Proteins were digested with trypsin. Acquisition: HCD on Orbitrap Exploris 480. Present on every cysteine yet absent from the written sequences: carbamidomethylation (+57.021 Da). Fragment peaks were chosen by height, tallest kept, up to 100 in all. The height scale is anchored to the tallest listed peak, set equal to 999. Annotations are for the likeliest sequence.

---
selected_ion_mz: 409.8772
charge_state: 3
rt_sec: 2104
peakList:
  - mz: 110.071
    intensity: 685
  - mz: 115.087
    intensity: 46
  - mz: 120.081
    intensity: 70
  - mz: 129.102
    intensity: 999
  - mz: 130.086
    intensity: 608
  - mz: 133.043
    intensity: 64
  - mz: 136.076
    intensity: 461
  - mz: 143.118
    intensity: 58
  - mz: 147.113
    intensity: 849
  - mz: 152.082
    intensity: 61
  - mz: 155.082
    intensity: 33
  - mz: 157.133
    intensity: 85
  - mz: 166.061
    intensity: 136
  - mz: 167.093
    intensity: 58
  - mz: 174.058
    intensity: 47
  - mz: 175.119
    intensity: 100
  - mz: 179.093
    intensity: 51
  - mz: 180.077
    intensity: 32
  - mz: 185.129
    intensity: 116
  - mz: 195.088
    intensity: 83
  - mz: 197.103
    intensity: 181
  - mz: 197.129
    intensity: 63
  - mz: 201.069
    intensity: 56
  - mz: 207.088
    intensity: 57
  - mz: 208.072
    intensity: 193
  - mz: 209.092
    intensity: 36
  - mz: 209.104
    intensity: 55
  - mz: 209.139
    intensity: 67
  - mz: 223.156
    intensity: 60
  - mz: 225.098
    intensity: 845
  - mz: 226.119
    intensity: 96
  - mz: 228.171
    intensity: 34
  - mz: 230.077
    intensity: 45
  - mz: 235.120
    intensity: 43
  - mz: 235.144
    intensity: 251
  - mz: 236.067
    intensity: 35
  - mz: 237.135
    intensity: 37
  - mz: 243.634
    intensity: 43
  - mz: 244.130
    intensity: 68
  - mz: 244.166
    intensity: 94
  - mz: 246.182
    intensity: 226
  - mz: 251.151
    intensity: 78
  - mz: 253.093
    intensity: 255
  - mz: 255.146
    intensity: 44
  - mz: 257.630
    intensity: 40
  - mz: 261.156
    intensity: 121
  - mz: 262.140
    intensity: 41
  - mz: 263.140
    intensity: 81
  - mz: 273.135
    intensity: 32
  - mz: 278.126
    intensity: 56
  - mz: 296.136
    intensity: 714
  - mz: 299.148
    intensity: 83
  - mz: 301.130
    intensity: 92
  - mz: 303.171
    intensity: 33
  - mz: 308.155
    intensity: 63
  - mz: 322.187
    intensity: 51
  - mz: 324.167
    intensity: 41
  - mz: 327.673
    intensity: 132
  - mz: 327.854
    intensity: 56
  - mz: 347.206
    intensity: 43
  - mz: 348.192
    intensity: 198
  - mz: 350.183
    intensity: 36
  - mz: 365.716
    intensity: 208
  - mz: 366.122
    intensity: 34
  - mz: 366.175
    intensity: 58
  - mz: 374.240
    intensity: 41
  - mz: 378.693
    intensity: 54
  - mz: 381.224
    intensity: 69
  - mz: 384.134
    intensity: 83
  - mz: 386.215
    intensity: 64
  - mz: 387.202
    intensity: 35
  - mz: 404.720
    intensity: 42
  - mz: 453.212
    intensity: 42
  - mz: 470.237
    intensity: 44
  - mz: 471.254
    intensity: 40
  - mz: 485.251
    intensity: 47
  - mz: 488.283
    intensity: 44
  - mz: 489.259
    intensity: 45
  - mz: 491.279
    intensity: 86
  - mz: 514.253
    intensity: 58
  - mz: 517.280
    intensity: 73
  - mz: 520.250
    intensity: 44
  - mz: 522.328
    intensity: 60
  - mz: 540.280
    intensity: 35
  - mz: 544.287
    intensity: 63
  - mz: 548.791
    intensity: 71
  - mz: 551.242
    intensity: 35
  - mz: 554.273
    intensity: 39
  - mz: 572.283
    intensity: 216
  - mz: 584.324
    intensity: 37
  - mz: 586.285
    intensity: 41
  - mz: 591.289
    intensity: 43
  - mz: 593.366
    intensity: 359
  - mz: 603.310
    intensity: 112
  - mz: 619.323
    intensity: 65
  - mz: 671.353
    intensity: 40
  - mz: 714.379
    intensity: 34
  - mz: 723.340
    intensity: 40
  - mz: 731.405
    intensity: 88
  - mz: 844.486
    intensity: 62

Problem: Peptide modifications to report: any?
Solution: No modification to report.

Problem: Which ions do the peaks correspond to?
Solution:
m/z 147.11: y(1)
m/z 261.16: y(2)
m/z 374.24: y(3)
m/z 488.28: y(4)
m/z 603.31: y(5)
m/z 731.41: y(6)
m/z 844.49: y(7)
m/z 491.28: y(8)²⁺
m/z 327.85: y(8)³⁺
m/z 548.79: y(9)²⁺
m/z 384.13: b(3)
m/z 129.10: y(1)-H2O
m/z 130.09: y(1)-NH3
m/z 244.13: y(2)-NH3
m/z 471.25: y(4)-NH3
m/z 586.29: y(5)-NH3
m/z 714.38: y(6)-NH3
m/z 540.28: y(9)-NH3²⁺
m/z 366.12: b(3)-H2O
m/z 366.18: int DHL
m/z 110.07: imm. H

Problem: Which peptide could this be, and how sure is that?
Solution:
1. MDHLKDNLNK	0.99